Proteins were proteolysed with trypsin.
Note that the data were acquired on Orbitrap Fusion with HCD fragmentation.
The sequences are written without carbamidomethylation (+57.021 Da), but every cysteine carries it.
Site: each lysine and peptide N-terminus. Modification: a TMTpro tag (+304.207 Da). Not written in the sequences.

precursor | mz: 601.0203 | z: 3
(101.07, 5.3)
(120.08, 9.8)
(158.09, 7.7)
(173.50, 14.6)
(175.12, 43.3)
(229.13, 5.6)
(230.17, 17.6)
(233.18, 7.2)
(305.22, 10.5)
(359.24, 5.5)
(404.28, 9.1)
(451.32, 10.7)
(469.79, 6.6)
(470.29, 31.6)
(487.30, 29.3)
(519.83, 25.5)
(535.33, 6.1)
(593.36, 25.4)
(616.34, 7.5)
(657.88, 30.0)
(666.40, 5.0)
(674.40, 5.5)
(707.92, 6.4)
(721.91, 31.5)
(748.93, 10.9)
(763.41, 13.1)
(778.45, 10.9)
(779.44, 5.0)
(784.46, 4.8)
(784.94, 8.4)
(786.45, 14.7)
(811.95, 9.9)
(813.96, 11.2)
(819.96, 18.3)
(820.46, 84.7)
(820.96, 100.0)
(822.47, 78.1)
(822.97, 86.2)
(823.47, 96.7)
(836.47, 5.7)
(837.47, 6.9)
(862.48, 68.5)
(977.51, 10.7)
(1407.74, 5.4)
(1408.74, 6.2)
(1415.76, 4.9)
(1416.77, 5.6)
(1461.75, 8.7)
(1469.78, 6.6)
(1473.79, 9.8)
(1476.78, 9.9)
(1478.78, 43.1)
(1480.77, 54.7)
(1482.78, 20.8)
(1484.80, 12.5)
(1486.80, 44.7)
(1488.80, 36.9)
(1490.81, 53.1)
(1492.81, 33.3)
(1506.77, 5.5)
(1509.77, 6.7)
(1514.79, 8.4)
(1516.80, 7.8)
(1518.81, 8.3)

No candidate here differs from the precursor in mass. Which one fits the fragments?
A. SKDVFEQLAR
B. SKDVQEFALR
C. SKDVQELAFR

Answer: A

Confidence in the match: 99%
Explained peaks: 101.07 Q immonium, 120.08 F immonium, 158.09 y1-NH3, 175.12 y1, 229.13 y2-NH3, 305.22 intact tag, 359.24 y3, 470.29 b3²⁺, 487.30 y4, 519.83 b4²⁺, 593.36 b5²⁺, 616.34 y5, 657.88 b6²⁺, 721.91 b7²⁺, 763.41 y6, 778.45 b8²⁺, 862.48 y7, 977.51 y8